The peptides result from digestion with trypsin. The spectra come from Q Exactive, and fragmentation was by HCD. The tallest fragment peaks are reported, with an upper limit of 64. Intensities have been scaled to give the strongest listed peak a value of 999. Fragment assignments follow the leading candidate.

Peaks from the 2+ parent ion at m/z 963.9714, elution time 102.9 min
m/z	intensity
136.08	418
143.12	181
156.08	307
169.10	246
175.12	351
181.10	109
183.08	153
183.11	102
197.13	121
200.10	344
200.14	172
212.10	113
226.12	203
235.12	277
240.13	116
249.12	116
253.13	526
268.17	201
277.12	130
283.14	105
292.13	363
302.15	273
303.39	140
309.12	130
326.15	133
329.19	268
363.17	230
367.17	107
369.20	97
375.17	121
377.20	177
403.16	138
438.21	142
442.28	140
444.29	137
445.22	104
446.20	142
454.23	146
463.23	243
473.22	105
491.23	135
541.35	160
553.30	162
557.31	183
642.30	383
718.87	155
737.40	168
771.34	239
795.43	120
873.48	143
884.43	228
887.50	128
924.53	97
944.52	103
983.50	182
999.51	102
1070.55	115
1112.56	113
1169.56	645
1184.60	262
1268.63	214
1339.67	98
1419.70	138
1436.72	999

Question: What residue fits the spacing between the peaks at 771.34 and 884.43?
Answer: Delta = 113.09; match: leucine or isoleucine (L/I) (residue mass 113.08).

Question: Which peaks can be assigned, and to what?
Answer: y1+ at 156.08; y2+ at 253.13; y3+ at 367.17; y4+ at 438.21; y6+ at 642.30; y7+ at 771.34; y8+ at 884.43; y9+ at 983.50; y11+ at 1169.56; y12+ at 1268.63; y13+ at 1339.67; y14+ at 1436.72; y14++ at 718.87; b2+ at 200.10; b5+ at 491.23; y2-H2O+ at 235.12; y14-NH3+ at 1419.70; b2-NH3+ at 183.08; b4-H2O+ at 326.15; b5-H2O+ at 473.22; a5+ at 463.23; internal PA at 169.10; internal NP at 212.10; internal PAV at 268.17; internal ANP at 283.14; internal SGF at 292.13; internal GFP at 302.15; internal PAVGE at 454.23; internal PAVGEV at 553.30

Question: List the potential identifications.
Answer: AQSGFPAVGEVLEGFANPH, 0.99

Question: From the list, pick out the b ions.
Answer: b2 and b5.

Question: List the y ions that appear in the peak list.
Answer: y1, y2, y3, y4, y6, y7, y8, y9, y11, y12, y13 and y14.

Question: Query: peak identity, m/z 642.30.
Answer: The peak at m/z 642.30 is y6+: the last 6 residues (GFANPH), charge 1+.

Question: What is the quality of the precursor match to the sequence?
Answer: Using the theoretical m/z of 963.9709, one obtains an error of +0.6 ppm.